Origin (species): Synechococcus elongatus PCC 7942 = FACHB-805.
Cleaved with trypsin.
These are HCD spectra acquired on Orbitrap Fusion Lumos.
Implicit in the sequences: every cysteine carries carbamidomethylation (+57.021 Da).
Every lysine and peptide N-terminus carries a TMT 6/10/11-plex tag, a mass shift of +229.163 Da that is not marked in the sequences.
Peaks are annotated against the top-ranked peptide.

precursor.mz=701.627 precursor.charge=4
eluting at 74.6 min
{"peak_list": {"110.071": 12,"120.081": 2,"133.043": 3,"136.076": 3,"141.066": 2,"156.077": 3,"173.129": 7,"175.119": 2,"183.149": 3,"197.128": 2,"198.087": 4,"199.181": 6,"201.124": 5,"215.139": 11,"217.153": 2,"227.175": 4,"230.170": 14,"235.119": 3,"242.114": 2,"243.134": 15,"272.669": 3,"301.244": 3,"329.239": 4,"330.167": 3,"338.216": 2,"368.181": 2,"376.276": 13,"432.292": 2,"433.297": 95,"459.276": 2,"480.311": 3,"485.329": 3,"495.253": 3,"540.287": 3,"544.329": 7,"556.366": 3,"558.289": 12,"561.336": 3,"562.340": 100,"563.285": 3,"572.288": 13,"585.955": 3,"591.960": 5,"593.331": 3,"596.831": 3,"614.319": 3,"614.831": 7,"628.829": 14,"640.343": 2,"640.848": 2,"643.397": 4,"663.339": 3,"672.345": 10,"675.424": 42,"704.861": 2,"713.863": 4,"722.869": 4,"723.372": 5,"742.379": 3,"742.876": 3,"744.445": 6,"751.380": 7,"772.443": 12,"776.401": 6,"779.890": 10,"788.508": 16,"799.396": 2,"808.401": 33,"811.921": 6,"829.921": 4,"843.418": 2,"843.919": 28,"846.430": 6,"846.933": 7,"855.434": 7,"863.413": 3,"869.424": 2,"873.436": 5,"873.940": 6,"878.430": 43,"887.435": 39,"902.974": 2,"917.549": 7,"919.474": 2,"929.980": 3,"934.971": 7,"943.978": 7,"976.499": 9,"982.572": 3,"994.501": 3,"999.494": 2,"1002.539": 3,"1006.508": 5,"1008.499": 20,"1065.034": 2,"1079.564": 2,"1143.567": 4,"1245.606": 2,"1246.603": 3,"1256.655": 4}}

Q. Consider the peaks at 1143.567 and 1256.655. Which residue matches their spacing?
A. The difference is 113.088, which corresponds to leucine or isoleucine (L/I), residue mass 113.084.

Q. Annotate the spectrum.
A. {"376.276": "y1+ +K", "433.297": "y2+ +G", "217.153": "y2++", "562.340": "y3+ +E", "675.424": "y4+ +L", "338.216": "y4++", "788.508": "y5+ +L", "917.549": "y6+ +E", "459.276": "y6++", "329.239": "b1+ +V", "485.329": "b3+ +GV", "556.366": "b4+ +A", "643.397": "b5+ +S", "772.443": "b6+ +E", "919.474": "b7+ +M(+15.99)", "1006.508": "b8+ +S", "1143.567": "b9+ +H", "572.288": "b9++", "1256.655": "b10+ +I", "628.829": "b10++", "672.345": "b11++ +S", "722.869": "b12++ +T", "751.380": "b13++ +G", "779.890": "b14++ +G", "808.401": "b15++ +G", "843.919": "b16++ +A", "887.435": "b17++ +S", "943.978": "b18++ +L", "1008.499": "b19++ +E", "1065.034": "b20++ +L", "544.329": "y3-H2O+", "272.669": "y3-H2O++", "1079.564": "b9-CH4SO+", "563.285": "b9-H2O++", "663.339": "b11-H2O++", "713.863": "b12-H2O++", "742.379": "b13-H2O++", "799.396": "b15-H2O++", "878.430": "b17-H2O++", "934.971": "b18-H2O++", "999.494": "b19-H2O++", "301.244": "a1+", "744.445": "a6+", "173.129": "internal IS-CO", "199.181": "internal LL-CO", "201.124": "internal IS", "215.139": "internal LE-CO", "227.175": "internal LL", "243.134": "internal LE", "330.167": "internal SLE", "110.071": "imm H", "230.170": "intact tag", "723.372": "b12++ iso1", "742.876": "b13-H2O++ iso1"}

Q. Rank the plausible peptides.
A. VGVASEM(+15.99)SHISTGGGASLELLEGK 99%